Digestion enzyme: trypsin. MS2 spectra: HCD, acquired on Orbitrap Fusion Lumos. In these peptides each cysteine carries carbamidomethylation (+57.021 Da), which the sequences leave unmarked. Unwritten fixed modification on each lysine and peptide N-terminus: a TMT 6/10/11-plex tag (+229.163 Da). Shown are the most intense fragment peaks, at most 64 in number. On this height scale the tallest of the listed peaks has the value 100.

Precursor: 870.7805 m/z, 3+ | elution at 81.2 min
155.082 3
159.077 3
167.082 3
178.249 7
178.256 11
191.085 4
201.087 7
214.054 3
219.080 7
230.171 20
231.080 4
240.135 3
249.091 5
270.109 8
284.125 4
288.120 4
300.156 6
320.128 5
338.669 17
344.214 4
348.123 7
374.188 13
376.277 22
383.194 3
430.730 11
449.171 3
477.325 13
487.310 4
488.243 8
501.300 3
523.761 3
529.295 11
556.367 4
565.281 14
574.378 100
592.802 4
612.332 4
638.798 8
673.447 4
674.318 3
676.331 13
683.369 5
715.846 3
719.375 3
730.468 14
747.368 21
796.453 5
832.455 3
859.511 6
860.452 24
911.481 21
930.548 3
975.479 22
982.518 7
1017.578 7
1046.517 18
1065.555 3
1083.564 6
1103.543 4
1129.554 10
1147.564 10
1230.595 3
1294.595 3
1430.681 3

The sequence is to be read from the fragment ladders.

The neutral mass calculated from the precursor m/z 870.7805 and charge 3+ is 2609.320 Da.

We read the y series from the C-terminus, starting from water plus a proton (19.018):
y1 376.277: +357.259 = K(+229.16)
y2 477.325: +101.048 = T
y3 574.378: +97.053 = P
y4 673.447: +99.069 = V
y5 730.468: +57.021 = G
y6 859.511: +129.043 = E
y7 930.548: +71.037 = A
y8 1017.578: +87.030 = S
From the last y ion to the whole peptide (MH+): 1592.75 = a gap, left open

b-ion ladder, read starting at the N-terminus, from a single proton (1.007):
b1 344.214: +343.207 = N with the terminal +229.16
b3 529.295: +185.081 = a gap, perhaps A + N, or G + Q
b4 676.331: +147.036 = M(+15.99)
b5 747.368: +71.037 = A
b6 860.452: +113.084 = L/I
b7 975.479: +115.027 = D
b8 1046.517: +71.038 = A
b9 1147.564: +101.047 = T
b10 1294.595: +147.031 = M(+15.99)

Joining the ladders at b 1294.595 and y 1017.578: 299.16 = a gap, perhaps L/I + W

So far the sequence reads N[gap 185.081]M(+15.99)ALDATM(+15.99)[gap 299.16]SAEGVPTK, with masses in place of the unread parts. L is written for L/I.

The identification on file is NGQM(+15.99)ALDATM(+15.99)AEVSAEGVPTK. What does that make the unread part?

185.081 Da is GQ, whose residues add up to 185.080.
299.16 Da is AEV, whose residues add up to 299.148.
Total: 2609.308 Da calculated, 2609.320 Da from the precursor.

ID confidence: 0.99
Peaks accounted for: 159.077 int SA, 191.085 int M(+15.99)A-CO, 201.087 int AE, 219.080 int M(+15.99)A, 230.171 whole tag, 231.080 int TM(+15.99)-H2O, 249.091 int TM(+15.99), 270.109 int DAT-H2O, 288.120 int DAT, 300.156 int ALD, 320.128 int ATM(+15.99), 344.214 b1, 348.123 int M(+15.99)AE, 376.277 y1, 383.194 int EGVP, 449.171 int TM(+15.99)AE, 477.325 y2, 501.300 a3, 529.295 b3, 556.367 y3-H2O, 574.378 y3, 612.332 b4-CH4SO, 673.447 y4, 676.331 b4, 683.369 b5-CH4SO, 719.375 a5, 730.468 y5, 747.368 b5, 796.453 b6-CH4SO, 832.455 a6, 859.511 y6, 860.452 b6, 911.481 b7-CH4SO, 930.548 y7, 975.479 b7, 982.518 b8-CH4SO, 1017.578 y8, 1046.517 b8, 1083.564 b9-CH4SO, 1129.554 b9-H2O, 1147.564 b9, 1230.595 b10-CH4SO, 1294.595 b10, 1430.681 b12-CH4SO